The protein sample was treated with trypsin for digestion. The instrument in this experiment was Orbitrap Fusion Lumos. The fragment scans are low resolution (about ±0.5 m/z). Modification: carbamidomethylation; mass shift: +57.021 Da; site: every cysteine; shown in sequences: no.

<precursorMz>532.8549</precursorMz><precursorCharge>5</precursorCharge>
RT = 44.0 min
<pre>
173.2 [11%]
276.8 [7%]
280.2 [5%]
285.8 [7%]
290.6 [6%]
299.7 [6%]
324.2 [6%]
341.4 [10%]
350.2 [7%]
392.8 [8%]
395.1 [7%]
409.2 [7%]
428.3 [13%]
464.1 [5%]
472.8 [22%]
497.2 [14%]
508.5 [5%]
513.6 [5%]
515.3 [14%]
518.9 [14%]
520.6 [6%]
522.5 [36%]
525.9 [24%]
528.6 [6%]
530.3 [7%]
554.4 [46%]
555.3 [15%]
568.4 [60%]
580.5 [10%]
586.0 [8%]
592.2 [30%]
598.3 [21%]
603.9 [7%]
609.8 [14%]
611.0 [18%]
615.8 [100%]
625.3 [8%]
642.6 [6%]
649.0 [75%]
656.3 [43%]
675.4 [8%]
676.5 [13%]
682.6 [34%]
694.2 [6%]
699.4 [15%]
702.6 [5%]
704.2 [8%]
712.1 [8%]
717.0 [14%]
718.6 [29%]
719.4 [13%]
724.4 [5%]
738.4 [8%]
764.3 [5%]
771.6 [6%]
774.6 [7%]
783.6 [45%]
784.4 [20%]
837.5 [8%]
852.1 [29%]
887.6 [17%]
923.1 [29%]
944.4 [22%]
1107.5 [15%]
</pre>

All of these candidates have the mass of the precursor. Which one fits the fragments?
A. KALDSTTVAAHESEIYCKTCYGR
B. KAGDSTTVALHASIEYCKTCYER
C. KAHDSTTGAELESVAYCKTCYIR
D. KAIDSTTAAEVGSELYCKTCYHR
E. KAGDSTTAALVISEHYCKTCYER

KALDSTTVAAHESEIYCKTCYGR (A). Counting the matched b and y ions gives 28 for A, 8 for B, 6 for C, 9 for D and 4 for E.

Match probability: 99%
What each peak is:
- y3, 395.1
- y4, 555.3
- y5, 656.3
- y6, 784.4
- y6^2, 392.8
- y7, 944.4
- y7^2, 472.8
- y8, 1107.5
- y8^2, 554.4
- y9^2, 611.0
- y10^2, 675.4
- y12^2, 783.6
- y12^3, 522.5
- y13^2, 852.1
- y13^3, 568.4
- y14^3, 592.2
- y15^2, 923.1
- y15^3, 615.8
- y16^3, 649.0
- y17^3, 682.6
- b4, 428.3
- b5, 515.3
- b15^3, 518.9
- b5-18, 497.2
- b6-18, 598.3
- b7-18, 699.4
- b12-18^2, 603.9
- b14-18^2, 712.1
- y14^2 or b9, 887.6